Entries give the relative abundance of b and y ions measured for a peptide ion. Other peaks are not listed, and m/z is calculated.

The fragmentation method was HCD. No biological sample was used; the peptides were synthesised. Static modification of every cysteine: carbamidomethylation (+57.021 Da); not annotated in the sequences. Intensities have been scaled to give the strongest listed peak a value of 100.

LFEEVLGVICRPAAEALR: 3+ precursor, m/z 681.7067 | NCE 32
mz = 175.119 | abundance = 8 | id = y1+;
mz = 261.160 | abundance = 23 | id = b2+;
mz = 359.240 | abundance = 6 | id = y3+;
mz = 390.202 | abundance = 8 | id = b3+;
mz = 442.259 | abundance = 2 | id = y8++;
mz = 519.245 | abundance = 9 | id = b4+;
mz = 522.274 | abundance = 5 | id = y9++;
mz = 578.816 | abundance = 12 | id = y10++;
mz = 618.313 | abundance = 3 | id = b5+;
mz = 628.351 | abundance = 9 | id = y11++;
mz = 656.861 | abundance = 83 | id = y12++;
mz = 713.403 | abundance = 77 | id = y13++;
mz = 727.410 | abundance = 8 | id = y7+;
mz = 762.938 | abundance = 42 | id = y14++;
mz = 827.459 | abundance = 48 | id = y15++;
mz = 891.980 | abundance = 100 | id = y16++;
mz = 965.514 | abundance = 19 | id = y17++

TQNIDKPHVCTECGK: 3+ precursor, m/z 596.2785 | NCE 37
mz = 147.113 | abundance = 21 | id = y1+;
mz = 204.134 | abundance = 25 | id = y2+;
mz = 230.114 | abundance = 79 | id = b2+;
mz = 344.156 | abundance = 12 | id = b3+;
mz = 364.165 | abundance = 46 | id = y3+;
mz = 493.208 | abundance = 12 | id = y4+;
mz = 495.710 | abundance = 31 | id = y8++;
mz = 544.237 | abundance = 60 | id = y9++;
mz = 594.255 | abundance = 23 | id = y5+;
mz = 608.284 | abundance = 32 | id = y10++;
mz = 665.798 | abundance = 30 | id = y11++;
mz = 700.362 | abundance = 2 | id = b6+;
mz = 722.340 | abundance = 15 | id = y12++;
mz = 754.286 | abundance = 60 | id = y6+;
mz = 779.361 | abundance = 24 | id = y13++;
mz = 853.354 | abundance = 54 | id = y7+;
mz = 990.413 | abundance = 32 | id = y8+;
mz = 1087.466 | abundance = 100 | id = y9+;
mz = 1215.561 | abundance = 5 | id = y10+;
mz = 1330.588 | abundance = 12 | id = y11+

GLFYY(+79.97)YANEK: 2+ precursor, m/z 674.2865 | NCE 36
mz = 147.113 | abundance = 25 | id = y1+;
mz = 171.113 | abundance = 35 | id = b2+;
mz = 276.155 | abundance = 19 | id = y2+;
mz = 318.181 | abundance = 18 | id = b3+;
mz = 390.198 | abundance = 57 | id = y3+;
mz = 461.235 | abundance = 50 | id = y4+;
mz = 515.700 | abundance = 23 | id = y7++;
mz = 624.299 | abundance = 69 | id = y5+;
mz = 867.328 | abundance = 100 | id = y6+;
mz = 1030.392 | abundance = 77 | id = y7+;
mz = 1177.460 | abundance = 16 | id = y8+

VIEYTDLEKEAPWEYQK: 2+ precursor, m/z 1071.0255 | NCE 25
mz = 147.113 | abundance = 10 | id = y1+;
mz = 213.160 | abundance = 25 | id = b2+;
mz = 275.171 | abundance = 21 | id = y2+;
mz = 342.202 | abundance = 26 | id = b3+;
mz = 438.235 | abundance = 51 | id = y3+;
mz = 505.266 | abundance = 10 | id = b4+;
mz = 567.277 | abundance = 17 | id = y4+;
mz = 606.313 | abundance = 9 | id = b5+;
mz = 710.859 | abundance = 6 | id = y11++;
mz = 721.340 | abundance = 30 | id = b6+;
mz = 753.357 | abundance = 5 | id = y5+;
mz = 768.372 | abundance = 7 | id = y12++;
mz = 818.896 | abundance = 13 | id = y13++;
mz = 834.424 | abundance = 19 | id = b7+;
mz = 850.409 | abundance = 100 | id = y6+;
mz = 852.412 | abundance = 13 | id = b14++;
mz = 900.428 | abundance = 42 | id = y14++;
mz = 921.446 | abundance = 46 | id = y7+;
mz = 933.943 | abundance = 5 | id = b15++;
mz = 963.467 | abundance = 29 | id = b8+;
mz = 964.949 | abundance = 57 | id = y15++;
mz = 997.973 | abundance = 5 | id = b16++;
mz = 1021.491 | abundance = 9 | id = y16++;
mz = 1050.489 | abundance = 41 | id = y8+;
mz = 1091.562 | abundance = 6 | id = b9+;
mz = 1178.584 | abundance = 37 | id = y9+;
mz = 1220.604 | abundance = 33 | id = b10+;
mz = 1291.642 | abundance = 62 | id = b11+;
mz = 1307.627 | abundance = 27 | id = y10+;
mz = 1420.711 | abundance = 16 | id = y11+;
mz = 1535.738 | abundance = 15 | id = y12+;
mz = 1574.774 | abundance = 7 | id = b13+;
mz = 1636.785 | abundance = 16 | id = y13+;
mz = 1703.816 | abundance = 15 | id = b14+;
mz = 1799.849 | abundance = 2 | id = y14+;
mz = 1866.880 | abundance = 8 | id = b15+;
mz = 1994.938 | abundance = 2 | id = b16+

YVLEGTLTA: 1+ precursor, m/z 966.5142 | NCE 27
mz = 191.103 | abundance = 15 | id = y2+;
mz = 263.139 | abundance = 77 | id = b2+;
mz = 304.187 | abundance = 14 | id = y3+;
mz = 376.223 | abundance = 67 | id = b3+;
mz = 505.266 | abundance = 53 | id = b4+;
mz = 562.287 | abundance = 24 | id = b5+;
mz = 591.298 | abundance = 27 | id = y6+;
mz = 663.335 | abundance = 100 | id = b6+;
mz = 704.383 | abundance = 56 | id = y7+;
mz = 776.419 | abundance = 55 | id = b7+;
mz = 877.467 | abundance = 41 | id = b8+

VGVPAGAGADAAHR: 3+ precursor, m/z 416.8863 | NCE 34
mz = 156.593 | abundance = 5 | id = y2++;
mz = 157.097 | abundance = 40 | id = b2+;
mz = 175.119 | abundance = 45 | id = y1+;
mz = 192.111 | abundance = 5 | id = y3++;
mz = 227.630 | abundance = 13 | id = y4++;
mz = 256.166 | abundance = 8 | id = b3+;
mz = 285.143 | abundance = 9 | id = y5++;
mz = 312.178 | abundance = 24 | id = y2+;
mz = 320.662 | abundance = 6 | id = y6++;
mz = 349.172 | abundance = 23 | id = y7++;
mz = 383.215 | abundance = 37 | id = y3+;
mz = 384.691 | abundance = 15 | id = y8++;
mz = 413.202 | abundance = 29 | id = y9++;
mz = 448.720 | abundance = 29 | id = y10++;
mz = 454.252 | abundance = 71 | id = y4+;
mz = 481.277 | abundance = 2 | id = b6+;
mz = 497.247 | abundance = 55 | id = y11++;
mz = 569.279 | abundance = 47 | id = y5+;
mz = 640.316 | abundance = 19 | id = y6+;
mz = 697.338 | abundance = 76 | id = y7+;
mz = 768.375 | abundance = 21 | id = y8+;
mz = 825.396 | abundance = 100 | id = y9+;
mz = 896.433 | abundance = 71 | id = y10+;
mz = 993.486 | abundance = 5 | id = y11+